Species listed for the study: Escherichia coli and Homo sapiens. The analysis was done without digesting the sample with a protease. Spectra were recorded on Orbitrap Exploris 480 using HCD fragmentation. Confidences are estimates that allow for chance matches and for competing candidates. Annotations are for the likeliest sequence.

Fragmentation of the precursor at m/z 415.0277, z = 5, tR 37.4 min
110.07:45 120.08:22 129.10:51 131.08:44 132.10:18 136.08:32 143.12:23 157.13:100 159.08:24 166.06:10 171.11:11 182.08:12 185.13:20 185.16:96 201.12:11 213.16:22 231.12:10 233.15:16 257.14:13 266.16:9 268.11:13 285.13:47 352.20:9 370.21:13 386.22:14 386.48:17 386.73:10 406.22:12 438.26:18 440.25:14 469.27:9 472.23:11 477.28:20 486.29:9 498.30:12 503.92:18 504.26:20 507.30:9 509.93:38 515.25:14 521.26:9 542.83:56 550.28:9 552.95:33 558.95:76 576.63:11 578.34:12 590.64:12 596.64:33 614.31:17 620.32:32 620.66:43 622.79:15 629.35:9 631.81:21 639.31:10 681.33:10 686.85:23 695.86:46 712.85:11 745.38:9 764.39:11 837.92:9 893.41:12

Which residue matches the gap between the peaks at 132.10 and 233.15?
The gap equals 101.05 and corresponds to threonine (T), which has a residue mass of 101.05.

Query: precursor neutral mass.
With 1.00728 as the proton mass, (m/z − 1.00728) × 5 = 2070.102 Da.

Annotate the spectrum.
  132.10 y1 +L
  233.15 y2 +T
  370.21 y3 +H
  498.30 y4 +K
  550.28 y10²⁺
  631.81 y11²⁺ +Y
  695.86 y12²⁺ +K
  764.39 y13²⁺ +H
  509.93 y13³⁺
  837.92 y14²⁺ +F
  558.95 y14³⁺
  596.64 y15³⁺ +I
  620.32 y16³⁺ +A
  213.16 b2 +LV
  352.20 y3-H2O
  686.85 y12-H2O²⁺
  185.16 a2
  143.12 internal-VA-CO
  171.11 internal-VA
  257.14 internal-FH-CO
  266.16 internal-HK
  285.13 internal-FH
  110.07 imm. H
  120.08 imm. F
  136.08 imm. Y
  620.66 y16³⁺ 13C

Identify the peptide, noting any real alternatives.
LVAIFHKYSGREGDKHTL (0.99)